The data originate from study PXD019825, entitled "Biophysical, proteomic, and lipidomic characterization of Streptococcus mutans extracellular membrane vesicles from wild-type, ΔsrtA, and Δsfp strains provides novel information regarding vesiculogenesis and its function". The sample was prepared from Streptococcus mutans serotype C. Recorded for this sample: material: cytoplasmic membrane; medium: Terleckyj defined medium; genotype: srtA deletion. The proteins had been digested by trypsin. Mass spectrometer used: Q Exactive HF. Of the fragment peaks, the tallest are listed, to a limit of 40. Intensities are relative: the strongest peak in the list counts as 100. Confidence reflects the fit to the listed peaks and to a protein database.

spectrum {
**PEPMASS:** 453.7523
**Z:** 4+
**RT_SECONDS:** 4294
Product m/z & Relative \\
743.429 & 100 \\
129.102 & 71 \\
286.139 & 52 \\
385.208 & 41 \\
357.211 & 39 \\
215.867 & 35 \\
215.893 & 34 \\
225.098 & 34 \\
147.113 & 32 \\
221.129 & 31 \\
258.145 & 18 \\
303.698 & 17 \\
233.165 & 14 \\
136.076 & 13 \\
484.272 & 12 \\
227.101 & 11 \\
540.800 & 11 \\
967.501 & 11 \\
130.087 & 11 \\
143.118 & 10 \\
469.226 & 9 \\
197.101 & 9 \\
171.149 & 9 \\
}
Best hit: N(deam)GIVVTFISHPEELKK
Posterior probability: 85%
Mods: deamidation on N1 | Formula: C83H134N20O25 | Calculated mass: 1810.9829 Da | Share of listed intensity explained: 72% | Order not shown by the fragments: N1-I3, T6-F7, I8-H10, P11-K15
Interpreted peaks: 147.11 y1 +K, 743.43 y6, 540.80 y9^2+ +ISH, 286.14 b3 +N(deam)GI, 385.21 b4 +V, 484.27 b5 +V, 129.10 y1-H2O, 130.09 y1-NH3, 258.15 a3, 357.21 a4, 197.10 internal SH-CO, 225.10 internal SH, 227.10 internal PE, 469.23 internal PEEL